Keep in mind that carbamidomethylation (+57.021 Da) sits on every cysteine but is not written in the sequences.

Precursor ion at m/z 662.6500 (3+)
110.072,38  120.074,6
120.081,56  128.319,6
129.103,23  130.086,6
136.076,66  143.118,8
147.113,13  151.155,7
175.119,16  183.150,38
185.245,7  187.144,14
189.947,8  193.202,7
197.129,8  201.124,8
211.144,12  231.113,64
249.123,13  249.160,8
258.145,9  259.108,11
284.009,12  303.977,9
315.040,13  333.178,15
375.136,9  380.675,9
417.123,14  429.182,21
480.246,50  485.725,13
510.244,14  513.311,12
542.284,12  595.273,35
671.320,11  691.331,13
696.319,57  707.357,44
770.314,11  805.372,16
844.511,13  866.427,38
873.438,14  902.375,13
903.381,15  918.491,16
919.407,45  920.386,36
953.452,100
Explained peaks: 147.113 y1, 333.178 y3, 480.246 y4, 595.273 y5, 696.319 y6, 866.427 y8, 953.452 y9, 805.372 b7, 919.407 b8, 130.086 y1-NH3, 258.145 y2-H2O, 510.244 b5-H2O, 902.375 b8-NH3, 129.103 a2, 201.124 internal-IS, 110.072 imm H, 120.081 imm F, 136.076 imm Y, 903.381 b8-NH3 isotope
Best hit: GVHSFYNNISGLTDFGEK as its M+1 isotope, 70%; else GVHSFYNN[Deamidated]ISGLTDFGEK, 20%
The 1 Da shift has two readings: isotope or deamidation.

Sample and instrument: The sample analysed here came from Homo sapiens. Digestion: trypsin. These are HCD spectra.